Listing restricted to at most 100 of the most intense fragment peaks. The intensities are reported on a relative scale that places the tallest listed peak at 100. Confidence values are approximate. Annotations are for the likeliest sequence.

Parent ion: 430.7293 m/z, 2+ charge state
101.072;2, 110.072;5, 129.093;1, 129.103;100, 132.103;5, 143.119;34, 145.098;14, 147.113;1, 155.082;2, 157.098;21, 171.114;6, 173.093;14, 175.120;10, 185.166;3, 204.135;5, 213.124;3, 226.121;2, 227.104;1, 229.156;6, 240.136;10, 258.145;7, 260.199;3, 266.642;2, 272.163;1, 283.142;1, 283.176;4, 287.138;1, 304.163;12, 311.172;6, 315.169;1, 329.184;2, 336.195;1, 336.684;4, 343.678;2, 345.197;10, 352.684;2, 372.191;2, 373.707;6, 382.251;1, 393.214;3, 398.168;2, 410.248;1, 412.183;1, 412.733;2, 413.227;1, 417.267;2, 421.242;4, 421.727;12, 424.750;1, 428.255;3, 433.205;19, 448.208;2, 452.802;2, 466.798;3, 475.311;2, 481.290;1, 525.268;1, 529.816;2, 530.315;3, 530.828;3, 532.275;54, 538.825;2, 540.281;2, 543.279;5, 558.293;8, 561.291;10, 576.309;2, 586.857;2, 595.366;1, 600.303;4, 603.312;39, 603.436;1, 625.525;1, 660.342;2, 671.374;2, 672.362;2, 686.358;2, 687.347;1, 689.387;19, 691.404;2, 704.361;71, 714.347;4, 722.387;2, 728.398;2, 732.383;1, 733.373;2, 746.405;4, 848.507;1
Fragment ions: 129.103 [a(2)+] | 143.119 [int AV-CO] | 145.098 [int TA-CO] | 155.082 [int TA-H2O] | 157.098 [b(2)+] | 171.114 [int AV] | 173.093 [int TA] | 175.120 [y(1)+] | 240.136 [b(3)-H2O+] | 258.145 [b(3)+] | 266.642 [y(4)++] | 272.163 [int VTA] | 287.138 [y(2)-NH3+] | 304.163 [y(2)+] | 311.172 [b(4)-H2O+] | 329.184 [b(4)+] | 343.678 [y(6)-H2O++] | 352.684 [y(6)++] | 393.214 [y(7)-H2O++] | 421.727 [precursor-H2O++] | 428.255 [b(5)+] | 433.205 [y(3)+] | 532.275 [y(4)+] | 603.312 [y(5)+] | 704.361 [y(6)+]
Top hit: GVTAVEER (almost certain, 99%)
Theoretical neutral mass: 859.4399 Da | Precursor error: +4.8 ppm | Intensity explained: 71% | Backbone bonds with an ion: 6 of 7 | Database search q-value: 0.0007 | Protein: Cell shape-determining protein MreB (mreB, A0A6N7IN01) | Location: 110-117 | Measured neutral mass: 859.444 Da | Cleavage: one end was not made by the enzyme | Residues whose order the peaks leave open: G1-V2

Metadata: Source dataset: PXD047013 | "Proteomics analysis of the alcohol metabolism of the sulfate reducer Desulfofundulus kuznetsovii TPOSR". The sample under study is from Desulfofundulus sp. TPOSR. The sample: strain: TPOSR (DSM 110707); genome: GCF_011393055.1; material: cells; treatment: methanol (20 mM) as electron donor; time: mid-exponential phase. Peptides were generated by digestion with trypsin. How were the spectra acquired? On Orbitrap Exploris 480, using HCD.